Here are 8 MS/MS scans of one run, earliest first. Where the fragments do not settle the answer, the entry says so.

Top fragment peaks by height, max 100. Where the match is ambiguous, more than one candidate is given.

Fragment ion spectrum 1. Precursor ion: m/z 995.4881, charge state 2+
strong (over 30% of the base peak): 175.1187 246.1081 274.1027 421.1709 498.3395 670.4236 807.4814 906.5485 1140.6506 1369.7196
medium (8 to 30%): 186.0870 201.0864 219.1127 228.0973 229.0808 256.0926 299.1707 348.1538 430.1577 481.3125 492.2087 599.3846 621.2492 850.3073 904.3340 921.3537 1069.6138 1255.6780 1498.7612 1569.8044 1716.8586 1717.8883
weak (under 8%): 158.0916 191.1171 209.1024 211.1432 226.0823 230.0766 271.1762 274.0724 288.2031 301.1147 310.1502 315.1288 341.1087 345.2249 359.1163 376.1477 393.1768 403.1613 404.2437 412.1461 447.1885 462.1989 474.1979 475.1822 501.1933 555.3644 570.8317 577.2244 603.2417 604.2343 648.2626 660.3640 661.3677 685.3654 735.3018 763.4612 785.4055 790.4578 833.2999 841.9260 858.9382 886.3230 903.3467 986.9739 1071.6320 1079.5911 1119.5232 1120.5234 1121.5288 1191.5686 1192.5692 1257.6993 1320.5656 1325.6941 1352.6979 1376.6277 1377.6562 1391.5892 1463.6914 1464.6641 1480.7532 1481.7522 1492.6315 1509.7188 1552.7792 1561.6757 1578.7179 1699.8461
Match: [Carbamidomethyl]-SEFAENDAYVHATPLIR
Confidence: 55%
Next best: SE[Carbamidomethyl]FAENDAYVHATPLIR, probability 10%
Measured neutral mass: 1988.962 Da
Fragment matches, taking the likeliest candidate: 158.0916 [y1-NH3], 175.1187 [y1], 191.1171 [int FA-CO], 201.0864 [int AE], 209.1024 [int HA], 211.1432 [int PL], 219.1127 [int FA], 230.0766 [int ND], 246.1081 [a2], 256.0926 [b2-H2O], 271.1762 [y2-NH3], 274.1027 [b2], 288.2031 [y2], 301.1147 [int NDA], 310.1502 [int HAT], 315.1288 [int AEN], 341.1087 [int END-H2O], 348.1538 [int EFA], 359.1163 [int END], 393.1768 [a3], 403.1613 [b3-H2O], 421.1709 [b3], 430.1577 [int AEND], 462.1989 [int FAEN], 474.1979 [b4-H2O], 481.3125 [y4-NH3], 492.2087 [b4], 498.3395 [y4], 570.8317 [y10++], 599.3846 [y5], 603.2417 [b5-H2O], 621.2492 [b5], 670.4236 [y6], 685.3654 [y12++], 785.4055 [y14++], 790.4578 [y7-NH3], 807.4814 [y7], 833.2999 [b7-NH3], 858.9382 [y15++], 903.3467 [b8-H2O], 904.3340 [b8-NH3], 906.5485 [y8], 921.3537 [b8], 986.9739 [precursor-NH3++], 1069.6138 [y9], 1140.6506 [y10], 1255.6780 [y11], 1352.6979 [y12-NH3], 1369.7196 [y12], 1391.5892 [b12], 1480.7532 [y13-H2O], 1481.7522 [y13-H2O M+1], 1492.6315 [b13], 1498.7612 [y13], 1552.7792 [y14-NH3], 1569.8044 [y14], 1699.8461 [y15-NH3], 1716.8586 [y15]

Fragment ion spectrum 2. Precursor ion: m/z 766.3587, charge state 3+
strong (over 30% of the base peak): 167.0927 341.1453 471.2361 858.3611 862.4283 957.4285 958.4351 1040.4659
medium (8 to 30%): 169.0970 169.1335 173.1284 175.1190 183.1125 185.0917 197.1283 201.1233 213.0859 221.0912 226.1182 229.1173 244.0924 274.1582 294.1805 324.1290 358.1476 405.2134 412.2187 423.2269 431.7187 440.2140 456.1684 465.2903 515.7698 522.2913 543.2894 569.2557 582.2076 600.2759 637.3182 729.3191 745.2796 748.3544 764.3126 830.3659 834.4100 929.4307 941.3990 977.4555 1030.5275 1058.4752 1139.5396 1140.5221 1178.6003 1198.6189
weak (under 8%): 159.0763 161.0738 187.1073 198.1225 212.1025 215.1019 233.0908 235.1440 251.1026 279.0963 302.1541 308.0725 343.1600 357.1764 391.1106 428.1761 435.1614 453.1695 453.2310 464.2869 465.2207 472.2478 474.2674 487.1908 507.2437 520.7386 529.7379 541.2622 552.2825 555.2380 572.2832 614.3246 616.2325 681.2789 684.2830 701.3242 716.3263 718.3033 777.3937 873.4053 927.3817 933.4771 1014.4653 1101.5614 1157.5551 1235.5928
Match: [Carbamidomethyl]-LYHEEEVTVYDPQDVEFK
Confidence: 40%
Next best: LYH[Carbamidomethyl]EEEVTVYDPQDVEFK, probability 30%
Measured neutral mass: 2296.054 Da
Fragment matches, taking the likeliest candidate: 173.1284 [int VT-CO], 183.1125 [int VT-H2O], 185.0917 [int DP-CO], 187.1073 [int DV-CO], 198.1225 [int PQ-CO], 201.1233 [int VT], 213.0859 [int DP], 215.1019 [int DV], 226.1182 [int PQ], 229.1173 [int EV], 244.0924 [int QD], 251.1026 [int YD-CO], 279.0963 [int YD], 294.1805 [y2], 341.1453 [int DPQ], 343.1600 [int QDV], 405.2134 [y3-H2O], 423.2269 [y3], 431.7187 [y7++], 440.2140 [int PQDV], 456.1684 [int DPQD], 471.2361 [b3], 520.7386 [b8-H2O++], 522.2913 [y4], 529.7379 [b8++], 569.2557 [int PQDVE], 572.2832 [a4], 600.2759 [b4], 637.3182 [y5], 701.3242 [a5], 716.3263 [int PQDVEF], 729.3191 [b5], 748.3544 [y6-NH3], 830.3659 [a6], 858.3611 [b6], 862.4283 [y7], 929.4307 [a7], 957.4285 [b7], 958.4351 [b7 M+1], 977.4555 [y8], 1040.4659 [b8-H2O], 1058.4752 [b8], 1139.5396 [b9-H2O], 1140.5221 [y9], 1157.5551 [b9]

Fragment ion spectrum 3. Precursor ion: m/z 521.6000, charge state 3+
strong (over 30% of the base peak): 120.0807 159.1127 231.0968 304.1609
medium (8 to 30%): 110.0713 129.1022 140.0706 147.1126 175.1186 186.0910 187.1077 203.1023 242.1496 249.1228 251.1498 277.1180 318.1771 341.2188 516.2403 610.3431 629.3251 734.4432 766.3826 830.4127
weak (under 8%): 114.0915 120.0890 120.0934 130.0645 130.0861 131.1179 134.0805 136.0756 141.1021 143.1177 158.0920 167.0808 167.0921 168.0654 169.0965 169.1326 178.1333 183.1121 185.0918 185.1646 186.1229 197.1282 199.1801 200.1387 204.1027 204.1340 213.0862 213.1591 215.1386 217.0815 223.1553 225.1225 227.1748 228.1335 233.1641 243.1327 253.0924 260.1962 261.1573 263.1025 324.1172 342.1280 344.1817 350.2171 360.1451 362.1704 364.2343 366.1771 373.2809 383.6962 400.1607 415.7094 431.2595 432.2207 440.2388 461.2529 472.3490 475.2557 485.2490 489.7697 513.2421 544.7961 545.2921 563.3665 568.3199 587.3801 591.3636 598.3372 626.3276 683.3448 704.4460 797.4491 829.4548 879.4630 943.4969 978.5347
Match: FETEIIFDHINK[Carbamidomethyl]
Confidence: 40%
Next best: FETEIIFDH[Carbamidomethyl]INK, probability 10%
Measured neutral mass: 1561.778 Da
Fragment matches, taking the likeliest candidate: 110.0713 [imm. H], 120.0807 [imm. F], 186.1229 [y1-H2O], 187.1077 [y1-NH3], 204.1340 [y1], 249.1228 [a2], 277.1180 [b2], 318.1771 [y2], 344.1817 [int TEI], 366.1771 [int DHI], 400.1607 [int FDH], 415.7094 [y6++], 431.2595 [y3], 513.2421 [int IFDH], 568.3199 [y4], 683.3448 [y5], 830.4127 [y6], 943.4969 [y7]

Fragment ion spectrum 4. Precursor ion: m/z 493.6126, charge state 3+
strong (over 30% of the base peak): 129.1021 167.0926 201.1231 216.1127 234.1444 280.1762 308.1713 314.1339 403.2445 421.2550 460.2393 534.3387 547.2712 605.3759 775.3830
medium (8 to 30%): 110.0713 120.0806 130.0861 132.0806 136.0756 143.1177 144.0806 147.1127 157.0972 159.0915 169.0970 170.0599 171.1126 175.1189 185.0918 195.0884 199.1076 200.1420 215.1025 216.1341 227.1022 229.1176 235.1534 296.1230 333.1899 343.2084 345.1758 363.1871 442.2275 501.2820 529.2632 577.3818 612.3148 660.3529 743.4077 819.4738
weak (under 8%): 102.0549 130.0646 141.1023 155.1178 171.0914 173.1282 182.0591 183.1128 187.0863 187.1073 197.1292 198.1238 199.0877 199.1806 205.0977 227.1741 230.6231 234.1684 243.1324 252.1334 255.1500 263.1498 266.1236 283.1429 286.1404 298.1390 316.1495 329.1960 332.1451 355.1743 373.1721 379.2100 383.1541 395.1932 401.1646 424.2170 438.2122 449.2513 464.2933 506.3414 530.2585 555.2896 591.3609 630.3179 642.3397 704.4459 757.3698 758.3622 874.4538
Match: [Carbamidomethyl]-HILIAVDLSPESK
Confidence: 70%
Next best: H[Carbamidomethyl]ILIAVDLSPESK, probability 20%
Species: Escherichia coli
Measured neutral mass: 1477.816 Da
Fragment matches, taking the likeliest candidate: 102.0549 [imm. E], 110.0713 [imm. H], 129.1021 [y1-H2O], 130.0861 [y1-NH3], 143.1177 [int AV-CO], 147.1127 [y1], 157.0972 [int SP-CO], 167.0926 [a1], 171.1126 [int AV], 173.1282 [int LS-CO], 183.1128 [int LS-H2O], 185.0918 [int SP], 187.1073 [int VD-CO], 195.0884 [b1], 199.1076 [int PE-CO], 199.1806 [int IL-CO], 201.1231 [int LS], 215.1025 [int VD], 216.1341 [y2-H2O], 227.1022 [int PE], 227.1741 [int IL], 229.1176 [int DL], 230.6231 [y4++], 234.1444 [y2], 280.1762 [a2], 286.1404 [int AVD], 296.1230 [int SPE-H2O], 298.1390 [int DLS-H2O], 308.1713 [b2], 314.1339 [int SPE], 316.1495 [int DLS], 345.1758 [y3-H2O], 363.1871 [y3], 401.1646 [int SPES], 403.2445 [b3-H2O], 421.2550 [b3], 442.2275 [y4-H2O], 460.2393 [y4], 506.3414 [a4], 529.2632 [y5-H2O], 534.3387 [b4], 547.2712 [y5], 577.3818 [a5], 605.3759 [b5], 642.3397 [y6-H2O], 660.3529 [y6], 704.4459 [b6], 757.3698 [y7-H2O], 758.3622 [y7-NH3], 775.3830 [y7], 819.4738 [b7], 874.4538 [y8]

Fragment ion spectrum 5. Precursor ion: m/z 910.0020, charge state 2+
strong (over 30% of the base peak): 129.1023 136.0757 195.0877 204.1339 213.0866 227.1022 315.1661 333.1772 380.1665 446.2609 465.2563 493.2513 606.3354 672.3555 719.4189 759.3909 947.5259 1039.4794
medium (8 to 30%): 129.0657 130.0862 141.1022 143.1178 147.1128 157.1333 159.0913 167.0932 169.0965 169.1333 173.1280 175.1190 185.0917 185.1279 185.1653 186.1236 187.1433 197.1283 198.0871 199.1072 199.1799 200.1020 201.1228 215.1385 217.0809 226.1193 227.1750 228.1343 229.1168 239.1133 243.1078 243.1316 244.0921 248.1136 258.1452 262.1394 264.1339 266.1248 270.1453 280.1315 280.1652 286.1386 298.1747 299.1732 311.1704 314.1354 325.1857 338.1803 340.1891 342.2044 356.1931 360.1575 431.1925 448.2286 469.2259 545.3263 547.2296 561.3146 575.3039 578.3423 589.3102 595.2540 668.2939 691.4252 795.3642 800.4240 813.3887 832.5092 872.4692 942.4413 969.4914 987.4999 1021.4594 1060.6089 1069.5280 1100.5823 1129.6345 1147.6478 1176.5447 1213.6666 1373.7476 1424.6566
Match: HGANLILLDISPEIE[Carbamidomethyl]K
Confidence: 70%
Next best: HGANLILLDISPEIEK[Carbamidomethyl], probability 5%
Measured neutral mass: 1817.989 Da
Fragment matches, taking the likeliest candidate: 129.0657 [int GA], 129.1023 [y1-H2O], 130.0862 [y1-NH3], 147.1128 [y1], 167.0932 [a2], 173.1280 [int IS-CO], 185.0917 [int SP], 195.0877 [b2], 199.1072 [int PE-CO], 199.1799 [int LI-CO], 201.1228 [int IS], 215.1385 [int EI-CO], 227.1022 [int PE], 227.1750 [int LI], 228.1343 [int NL], 229.1168 [int LD], 243.1078 [int GAN], 243.1316 [int EI], 248.1136 [b3-H2O], 266.1248 [b3], 280.1652 [int ISP-H2O], 298.1747 [int ISP], 299.1732 [int ANL], 314.1354 [int SPE], 315.1661 [y2-H2O], 333.1772 [y2], 340.1891 [int PEI], 342.2044 [int LLD], 356.1931 [int GANL], 380.1665 [b4], 446.2609 [y3], 465.2563 [a5], 493.2513 [b5], 575.3039 [y4], 578.3423 [a6], 589.3102 [b6-NH3], 606.3354 [b6], 672.3555 [y5], 691.4252 [a7], 719.4189 [b7], 759.3909 [y6], 832.5092 [b8], 872.4692 [y7], 947.5259 [b9], 969.4914 [y8-H2O], 987.4999 [y8], 1060.6089 [b10], 1100.5823 [y9], 1129.6345 [b11-H2O], 1147.6478 [b11], 1213.6666 [y10], 1373.7476 [b13]

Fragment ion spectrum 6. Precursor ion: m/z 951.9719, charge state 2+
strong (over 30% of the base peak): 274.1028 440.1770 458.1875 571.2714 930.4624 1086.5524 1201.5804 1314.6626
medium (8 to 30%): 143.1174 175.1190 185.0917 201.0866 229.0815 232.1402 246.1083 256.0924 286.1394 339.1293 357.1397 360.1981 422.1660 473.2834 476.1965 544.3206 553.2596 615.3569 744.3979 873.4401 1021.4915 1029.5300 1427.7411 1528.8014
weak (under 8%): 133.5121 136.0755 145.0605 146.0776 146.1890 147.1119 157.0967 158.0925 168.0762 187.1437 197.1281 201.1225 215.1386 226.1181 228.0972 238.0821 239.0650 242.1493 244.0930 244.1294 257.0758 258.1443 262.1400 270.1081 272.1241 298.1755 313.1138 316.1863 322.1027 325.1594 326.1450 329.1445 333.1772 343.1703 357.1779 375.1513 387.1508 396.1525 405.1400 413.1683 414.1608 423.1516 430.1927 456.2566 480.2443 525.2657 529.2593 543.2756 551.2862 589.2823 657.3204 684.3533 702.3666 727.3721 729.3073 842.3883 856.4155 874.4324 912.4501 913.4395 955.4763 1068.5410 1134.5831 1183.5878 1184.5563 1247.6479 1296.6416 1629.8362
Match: [Carbamidomethyl]-DTTTIIDGVGEEAAIQGR
Confidence: 65%
Next best: D[Carbamidomethyl]TTTIIDGVGEEAAIQGR, probability 5%
Measured neutral mass: 1901.929 Da
Fragment matches, taking the likeliest candidate: 145.0605 [a1], 157.0967 [int GV], 158.0925 [y1-NH3], 175.1190 [y1], 187.1437 [int TI-CO], 197.1281 [int TI-H2O], 201.0866 [int EA], 215.1386 [int TI], 232.1402 [y2], 242.1493 [int IQ], 246.1083 [a2], 256.0924 [b2-H2O], 272.1241 [int DGV], 274.1028 [b2], 286.1394 [int IDG], 298.1755 [int TTI-H2O], 316.1863 [int TTI], 329.1445 [int DGVG], 343.1703 [y3-NH3], 357.1397 [b3-H2O], 360.1981 [y3], 375.1513 [b3], 387.1508 [int GEEA], 456.2566 [y4-NH3], 458.1875 [b4-H2O], 473.2834 [y4], 476.1965 [b4], 544.3206 [y5], 571.2714 [b5-H2O], 589.2823 [b5], 615.3569 [y6], 684.3533 [b6-H2O], 702.3666 [b6], 727.3721 [y7-NH3], 744.3979 [y7], 873.4401 [y8], 912.4501 [y9-H2O], 913.4395 [y9-NH3], 930.4624 [y9], 955.4763 [b9-H2O], 1029.5300 [y10], 1068.5410 [y11-H2O], 1086.5524 [y11], 1184.5563 [y12-NH3], 1201.5804 [y12], 1296.6416 [y13-H2O], 1314.6626 [y13], 1427.7411 [y14], 1528.8014 [y15], 1629.8362 [y16]

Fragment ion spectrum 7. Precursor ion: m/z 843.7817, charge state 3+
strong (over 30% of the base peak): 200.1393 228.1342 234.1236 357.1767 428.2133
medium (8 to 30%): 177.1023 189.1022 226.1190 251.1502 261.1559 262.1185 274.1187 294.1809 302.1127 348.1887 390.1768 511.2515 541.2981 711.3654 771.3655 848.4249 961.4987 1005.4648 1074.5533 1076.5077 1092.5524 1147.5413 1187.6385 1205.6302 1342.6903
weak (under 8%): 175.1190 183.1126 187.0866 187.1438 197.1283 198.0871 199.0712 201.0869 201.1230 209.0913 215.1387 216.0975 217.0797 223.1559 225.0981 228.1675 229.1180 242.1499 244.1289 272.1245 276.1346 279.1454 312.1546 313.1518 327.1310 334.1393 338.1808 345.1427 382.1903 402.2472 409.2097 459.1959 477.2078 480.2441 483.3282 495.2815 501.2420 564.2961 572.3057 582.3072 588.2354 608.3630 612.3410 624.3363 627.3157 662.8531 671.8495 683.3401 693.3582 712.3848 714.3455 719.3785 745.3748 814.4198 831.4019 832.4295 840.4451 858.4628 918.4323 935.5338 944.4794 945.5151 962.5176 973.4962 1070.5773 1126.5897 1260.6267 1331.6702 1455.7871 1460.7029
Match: [Carbamidomethyl]-GFQSEVKQLLHLMIHSLYSNK
Confidence: 70%
Measured neutral mass: 2528.323 Da
Fragment matches: 234.1236 [a2], 244.1289 [y2-NH3], 261.1559 [y2], 262.1185 [b2], 327.1310 [int QSE-H2O], 338.1808 [int IHS], 345.1427 [int QSE], 348.1887 [y3], 382.1903 [int HLM], 390.1768 [b3], 459.1959 [b4-H2O], 477.2078 [b4], 483.3282 [int KQLL], 501.2420 [int HSLY], 511.2515 [y4], 588.2354 [b5-H2O], 624.3363 [y5], 662.8531 [b11++], 671.8495 [y11++], 693.3582 [y6-H2O], 711.3654 [y6], 719.3785 [y12-H2O++], 831.4019 [y7-NH3], 840.4451 [y14-NH3++], 848.4249 [y7], 944.4794 [y8-NH3], 961.4987 [y8], 1070.5773 [y18++], 1074.5533 [b9], 1092.5524 [y9], 1126.5897 [b19-NH3++], 1187.6385 [b10], 1205.6302 [y10], 1342.6903 [y11], 1455.7871 [y12]

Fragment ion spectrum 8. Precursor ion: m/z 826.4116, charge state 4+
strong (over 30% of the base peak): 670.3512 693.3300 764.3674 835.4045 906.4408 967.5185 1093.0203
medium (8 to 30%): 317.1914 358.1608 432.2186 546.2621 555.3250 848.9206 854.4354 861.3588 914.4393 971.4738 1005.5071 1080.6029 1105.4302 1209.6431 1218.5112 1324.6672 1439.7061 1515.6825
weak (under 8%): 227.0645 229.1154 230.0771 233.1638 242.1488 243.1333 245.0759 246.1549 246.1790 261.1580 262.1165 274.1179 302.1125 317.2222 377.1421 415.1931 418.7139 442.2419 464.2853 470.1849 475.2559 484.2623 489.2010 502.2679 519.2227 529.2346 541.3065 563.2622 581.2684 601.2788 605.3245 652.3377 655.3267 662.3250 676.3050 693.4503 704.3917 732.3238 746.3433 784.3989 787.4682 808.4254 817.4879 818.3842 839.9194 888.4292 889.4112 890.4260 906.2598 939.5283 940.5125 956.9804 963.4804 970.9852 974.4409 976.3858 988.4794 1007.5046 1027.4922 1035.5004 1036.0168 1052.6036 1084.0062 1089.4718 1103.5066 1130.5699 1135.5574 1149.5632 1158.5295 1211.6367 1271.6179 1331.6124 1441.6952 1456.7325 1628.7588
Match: [Carbamidomethyl]-RVEIDPSLLEDDKEMLEDLVAAAFNDAAR
Confidence: 50%
Next best: RVE[Carbamidomethyl]IDPSLLEDDKEMLEDLVAAAFNDAAR, probability 10%
Measured neutral mass: 3301.617 Da
Fragment matches, taking the likeliest candidate: 227.0645 [int ED-H2O], 230.0771 [int ND], 242.1488 [int VAA], 243.1333 [int EI], 245.0759 [int ED], 246.1549 [y2], 262.1165 [int FN], 317.1914 [y3], 358.1608 [int EID], 377.1421 [int FND], 415.1931 [y4-NH3], 418.7139 [b7-H2O++], 432.2186 [y4], 442.2419 [b3], 475.2559 [b8-H2O++], 484.2623 [b8++], 489.2010 [int MLED], 502.2679 [int KEML], 529.2346 [y5-NH3], 546.2621 [y5], 555.3250 [b4], 605.3245 [b10++], 652.3377 [b5-H2O], 655.3267 [int PSLLED], 670.3512 [b5], 676.3050 [y6-NH3], 693.3300 [y6], 764.3674 [y7], 784.3989 [b13++], 818.3842 [y8-NH3], 835.4045 [y8], 839.9194 [b14-H2O++], 848.9206 [b14++], 854.4354 [b7], 888.4292 [y9-H2O], 889.4112 [y9-NH3], 906.4408 [y9], 914.4393 [b15++], 939.5283 [a8], 967.5185 [b8], 970.9852 [b16++], 988.4794 [y10-NH3], 1005.5071 [y10], 1035.5004 [b17++], 1052.6036 [a9], 1080.6029 [b9], 1084.0062 [b18-H2O++], 1093.0203 [b18++], 1103.5066 [y20-NH3++], 1149.5632 [b19++], 1209.6431 [b10], 1324.6672 [b11], 1439.7061 [b12]

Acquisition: Biological source: Escherichia coli. Digestion: trypsin. The mass spectrometer used was Q Exactive, with HCD as the fragmentation method.